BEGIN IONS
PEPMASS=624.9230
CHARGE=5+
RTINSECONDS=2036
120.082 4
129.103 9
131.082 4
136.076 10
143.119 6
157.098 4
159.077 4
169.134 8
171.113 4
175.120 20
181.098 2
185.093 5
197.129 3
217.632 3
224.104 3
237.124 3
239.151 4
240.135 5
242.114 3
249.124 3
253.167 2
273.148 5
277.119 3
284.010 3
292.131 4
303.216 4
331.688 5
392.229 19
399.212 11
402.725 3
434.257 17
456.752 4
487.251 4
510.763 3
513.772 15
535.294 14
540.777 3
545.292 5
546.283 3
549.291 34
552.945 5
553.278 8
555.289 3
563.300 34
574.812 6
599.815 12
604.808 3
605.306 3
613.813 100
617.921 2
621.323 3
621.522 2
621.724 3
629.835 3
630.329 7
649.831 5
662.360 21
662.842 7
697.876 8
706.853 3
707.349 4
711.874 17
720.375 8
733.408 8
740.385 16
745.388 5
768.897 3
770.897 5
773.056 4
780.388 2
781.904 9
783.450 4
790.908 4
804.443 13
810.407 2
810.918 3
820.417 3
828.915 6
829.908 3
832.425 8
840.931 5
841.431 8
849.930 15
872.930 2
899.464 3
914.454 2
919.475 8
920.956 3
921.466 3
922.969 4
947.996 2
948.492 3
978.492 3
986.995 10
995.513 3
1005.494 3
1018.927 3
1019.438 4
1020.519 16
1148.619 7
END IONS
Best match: LRLREDENAEPVGTTYQKTDAAVEMKR (99%)
Molecular formula: C131H218N40O46S; Mass error: +3.7 ppm; Matched intensity: 74%; Cleavages seen: 21 of 26; Source protein: Drebrin (DBN1, Q16643); Position in protein: 148-174; Organism: Homo sapiens; Observed mass: 3119.579 Da
Matched peaks:
m/z 613.813: b10++
m/z 549.291: b9++
m/z 563.300: y4
m/z 175.120: y1
m/z 392.229: b6++
m/z 434.257: y3
m/z 711.874: b12++
m/z 1020.519: y9
m/z 740.385: b13++
m/z 849.930: y15++
m/z 513.772: b8++
m/z 804.443: y7
m/z 136.076: immonium Y
m/z 986.995: b17++
m/z 129.103: VG-CO internal
m/z 781.904: b14-H2O++
m/z 720.375: y12++
m/z 919.475: y8
m/z 832.425: b15-H2O++
m/z 169.134: PV-CO internal
m/z 733.408: y6
m/z 841.431: b15++
m/z 1148.619: y10
m/z 630.329: y11-NH3++
m/z 143.119: AV-CO internal
m/z 574.812: y10++
m/z 273.148: y4-H2O++
m/z 770.897: y13++
m/z 840.931: y15-H2O++
m/z 331.688: y5++
m/z 545.292: y4-H2O
m/z 303.216: y2
m/z 157.098: VG internal
m/z 292.131: YQ internal
m/z 456.752: b7++
m/z 922.969: b16++
m/z 171.113: AV internal
m/z 159.077: GT internal
m/z 783.450: b6
m/z 773.056: b20+++
m/z 131.082: GT-CO internal
m/z 790.908: b14++
m/z 948.492: y17++ isotope
m/z 629.835: y11-H2O++
m/z 605.306: b10-NH3++
m/z 899.464: y16++
m/z 820.417: b22+++
m/z 540.777: b9-NH3++
m/z 197.129: PV internal
m/z 402.725: y7++
m/z 510.763: y9++
m/z 621.724: p-NH3^5 isotope
m/z 621.323: p-H2O^5
m/z 604.808: b10-H2O++
m/z 217.632: y3++
m/z 253.167: b2-NH3
m/z 621.522: p-NH3^5
m/z 914.454: b16-NH3++
m/z 947.996: y17++

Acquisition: Organism(s): Homo sapiens. Cleavage enzyme: trypsin. Precursor fragmentation: HCD.